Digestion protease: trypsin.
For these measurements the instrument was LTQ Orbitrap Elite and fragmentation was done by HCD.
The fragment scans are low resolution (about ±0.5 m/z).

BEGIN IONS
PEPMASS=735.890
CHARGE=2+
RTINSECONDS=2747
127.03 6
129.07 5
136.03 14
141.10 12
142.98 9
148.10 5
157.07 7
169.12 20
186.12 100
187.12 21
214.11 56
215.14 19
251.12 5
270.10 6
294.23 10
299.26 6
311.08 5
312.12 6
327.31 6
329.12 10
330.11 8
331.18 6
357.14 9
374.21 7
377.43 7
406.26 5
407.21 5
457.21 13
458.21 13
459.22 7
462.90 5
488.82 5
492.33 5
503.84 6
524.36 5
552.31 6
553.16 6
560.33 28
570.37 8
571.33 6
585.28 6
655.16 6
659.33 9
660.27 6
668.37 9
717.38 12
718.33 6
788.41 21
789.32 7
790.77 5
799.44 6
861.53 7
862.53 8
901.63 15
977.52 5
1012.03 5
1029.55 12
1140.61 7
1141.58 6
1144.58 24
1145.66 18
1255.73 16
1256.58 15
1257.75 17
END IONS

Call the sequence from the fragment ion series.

The precursor m/z of 735.890 at charge 2+ translates to a neutral mass of 1469.765 Da.

Reading from the C-terminal end, the y series starts at water plus a proton (19.018):
y? 374.21: +355.19 = an unresolved gap
y? 560.33: +186.12 = W
y? 659.33: +99.00 = V
y? 788.41: +129.08 = E
y? 901.63: +113.22 = L/I
y? 1029.55: +127.92 = K/Q
y? 1144.58: +115.03 = D
y? 1257.75: +113.17 = L/I
Mass difference, last y ion to MH+: 213.02 = perhaps G + R, or N + V (order unknown)

b ladder, read from the N-terminal end, beginning with a proton (1.007):
b2 142.98: +141.97 = possibly A + A
b3 214.11: +71.13 = A
b4 327.31: +113.20 = L/I
b6 570.37: +243.06 = perhaps D + K/Q, or E + N, or G + W, or R + S (order unknown)

Combined: (141.97 Da)ALD(K/Q)LEVW(355.19 Da). These steps give only the mass of each gap. Any L could be I.

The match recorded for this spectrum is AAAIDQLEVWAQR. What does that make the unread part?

AA weighs 142.074, for the gap of 141.97.
AQR weighs 355.197, for the gap of 355.19.
Peptide mass: 1469.763 Da (calculated).

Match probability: 99%
Fragment ions: y3 (374.21), y4 (560.33), y5 (659.33), y6 (788.41), y7 (901.63), y8 (1029.55), y9 (1144.58), y10 (1257.75), b2 (142.98), b3 (214.11), b4 (327.31), b6 (570.37), y1-H2O (157.07), y3-NH3 (357.14), b6-H2O (552.31), a3 (186.12), a4 (299.26), a11 (1140.61), y6 isotope (789.32), y9 isotope (1145.66)